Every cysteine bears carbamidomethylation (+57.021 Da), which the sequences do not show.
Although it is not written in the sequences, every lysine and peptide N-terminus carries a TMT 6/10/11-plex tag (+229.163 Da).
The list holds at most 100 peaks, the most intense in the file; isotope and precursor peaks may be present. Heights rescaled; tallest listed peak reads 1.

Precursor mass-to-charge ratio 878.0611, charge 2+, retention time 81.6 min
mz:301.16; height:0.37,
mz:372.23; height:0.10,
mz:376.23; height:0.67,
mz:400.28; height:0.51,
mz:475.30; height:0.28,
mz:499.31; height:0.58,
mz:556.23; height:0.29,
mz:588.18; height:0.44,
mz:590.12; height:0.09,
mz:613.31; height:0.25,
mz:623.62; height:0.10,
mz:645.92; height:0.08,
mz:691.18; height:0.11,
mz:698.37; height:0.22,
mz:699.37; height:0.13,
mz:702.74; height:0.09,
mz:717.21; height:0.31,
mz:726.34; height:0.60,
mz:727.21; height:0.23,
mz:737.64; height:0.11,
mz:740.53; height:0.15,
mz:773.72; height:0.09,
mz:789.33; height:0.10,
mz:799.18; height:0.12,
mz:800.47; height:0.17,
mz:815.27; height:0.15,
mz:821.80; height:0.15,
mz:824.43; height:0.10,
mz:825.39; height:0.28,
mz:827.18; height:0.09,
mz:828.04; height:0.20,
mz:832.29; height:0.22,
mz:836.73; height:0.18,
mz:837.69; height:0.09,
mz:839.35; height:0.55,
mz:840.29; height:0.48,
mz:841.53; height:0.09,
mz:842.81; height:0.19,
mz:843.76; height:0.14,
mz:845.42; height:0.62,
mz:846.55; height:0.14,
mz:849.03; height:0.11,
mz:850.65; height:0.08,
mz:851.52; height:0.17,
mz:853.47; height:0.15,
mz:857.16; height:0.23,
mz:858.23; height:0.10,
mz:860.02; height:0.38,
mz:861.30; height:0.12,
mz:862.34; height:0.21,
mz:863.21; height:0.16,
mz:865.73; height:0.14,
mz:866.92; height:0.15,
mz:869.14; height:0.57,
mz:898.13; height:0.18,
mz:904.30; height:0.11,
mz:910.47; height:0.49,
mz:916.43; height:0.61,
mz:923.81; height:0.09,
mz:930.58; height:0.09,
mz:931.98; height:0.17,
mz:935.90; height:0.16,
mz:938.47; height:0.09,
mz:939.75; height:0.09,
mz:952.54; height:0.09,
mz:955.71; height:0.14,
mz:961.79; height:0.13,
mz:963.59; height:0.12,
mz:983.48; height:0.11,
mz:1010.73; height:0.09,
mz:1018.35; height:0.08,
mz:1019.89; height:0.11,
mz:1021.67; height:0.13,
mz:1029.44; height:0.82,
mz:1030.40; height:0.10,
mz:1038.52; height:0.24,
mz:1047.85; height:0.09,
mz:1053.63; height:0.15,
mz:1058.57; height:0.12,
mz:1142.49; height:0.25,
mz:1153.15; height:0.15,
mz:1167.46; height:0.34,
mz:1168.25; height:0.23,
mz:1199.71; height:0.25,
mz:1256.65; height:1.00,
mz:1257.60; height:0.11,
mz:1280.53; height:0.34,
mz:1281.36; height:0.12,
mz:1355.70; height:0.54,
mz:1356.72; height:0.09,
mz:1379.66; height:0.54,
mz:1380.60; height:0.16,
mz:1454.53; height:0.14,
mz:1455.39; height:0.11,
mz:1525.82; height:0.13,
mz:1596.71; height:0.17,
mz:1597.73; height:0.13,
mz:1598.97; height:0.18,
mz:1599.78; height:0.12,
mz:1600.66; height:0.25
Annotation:
m/z 376.23: y1
m/z 475.30: y2
m/z 588.18: y3
m/z 717.21: y4
m/z 845.42: y5
m/z 916.43: y6
m/z 1029.44: y7
m/z 1142.49: y8
m/z 1199.71: y9
m/z 1256.65: y10
m/z 1355.70: y11
m/z 301.16: b1
m/z 400.28: b2
m/z 499.31: b3
m/z 556.23: b4
m/z 613.31: b5
m/z 726.34: b6
m/z 839.35: b7
m/z 910.47: b8
m/z 1038.52: b9
m/z 1167.46: b10
m/z 1280.53: b11
m/z 1379.66: b12
m/z 372.23: a2
m/z 869.14: prec-H2O²⁺
m/z 727.21: b6 iso1
m/z 846.55: y5 iso1
m/z 1030.40: y7 iso1
m/z 1257.60: y10 iso1
m/z 1281.36: b11 iso1
m/z 1356.72: y11 iso1
m/z 1380.60: b12 iso1
Top candidate: AVVGGILAQEIVK, 0.99
Mods: only the fixed ones | Chemical formula: C75[13C]8H145N17[15N]2O21 | Calculated mass: 1754.1072 Da | Share of listed intensity explained: 56% | Protein match: SUMO-activating enzyme subunit 1 (Sae1, Q9R1T2) | Position in protein: 308-320 | Cleavage: one end was not made by the enzyme | Order taken from the database: none

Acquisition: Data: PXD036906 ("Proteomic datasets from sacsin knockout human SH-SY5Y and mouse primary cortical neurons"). Sample from Mus musculus. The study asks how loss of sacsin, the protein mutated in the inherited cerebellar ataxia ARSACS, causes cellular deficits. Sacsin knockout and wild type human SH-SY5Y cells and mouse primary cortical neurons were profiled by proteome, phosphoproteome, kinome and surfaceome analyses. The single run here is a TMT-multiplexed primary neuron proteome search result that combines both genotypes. Protein cleavage by trypsin. The fragmentation method was CID. Fragments were measured at unit resolution, so match them within 0.5 m/z.